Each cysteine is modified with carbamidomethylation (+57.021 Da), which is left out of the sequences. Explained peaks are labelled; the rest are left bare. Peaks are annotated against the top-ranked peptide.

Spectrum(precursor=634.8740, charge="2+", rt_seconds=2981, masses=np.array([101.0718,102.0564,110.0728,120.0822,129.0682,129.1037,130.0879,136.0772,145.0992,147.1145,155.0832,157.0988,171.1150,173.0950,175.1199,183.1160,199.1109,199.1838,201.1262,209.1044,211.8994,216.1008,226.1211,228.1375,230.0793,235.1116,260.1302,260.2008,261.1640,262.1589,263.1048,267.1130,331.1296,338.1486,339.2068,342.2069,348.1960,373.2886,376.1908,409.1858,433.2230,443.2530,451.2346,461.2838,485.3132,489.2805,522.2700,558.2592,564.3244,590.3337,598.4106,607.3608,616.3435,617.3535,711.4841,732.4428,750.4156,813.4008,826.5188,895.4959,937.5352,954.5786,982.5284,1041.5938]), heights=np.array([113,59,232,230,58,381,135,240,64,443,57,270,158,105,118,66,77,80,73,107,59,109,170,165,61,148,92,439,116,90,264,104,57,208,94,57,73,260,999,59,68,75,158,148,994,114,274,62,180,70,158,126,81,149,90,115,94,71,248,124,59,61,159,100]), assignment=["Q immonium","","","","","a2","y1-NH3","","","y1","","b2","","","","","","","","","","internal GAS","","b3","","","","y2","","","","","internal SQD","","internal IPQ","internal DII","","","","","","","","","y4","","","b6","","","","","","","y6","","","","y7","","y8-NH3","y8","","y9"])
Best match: VGASQDIIPQLK
Conf.: near certain, 99%
Molecular formula: C56H97N15O18
Calculated mass: 1267.7136 Da
Explained intensity: 37%
Bonds covered: 8 of 11
Species: Homo sapiens
Cleavage: one end was not made by the enzyme

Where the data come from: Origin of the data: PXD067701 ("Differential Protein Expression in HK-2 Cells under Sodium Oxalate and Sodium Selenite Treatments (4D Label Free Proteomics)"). The sample was sourced from Homo sapiens. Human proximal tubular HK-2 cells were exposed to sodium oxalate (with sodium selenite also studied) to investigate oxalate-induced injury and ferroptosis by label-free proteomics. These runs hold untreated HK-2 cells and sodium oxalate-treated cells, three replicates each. Digestion: trypsin. The spectra come from Q Exactive, and fragmentation was by HCD.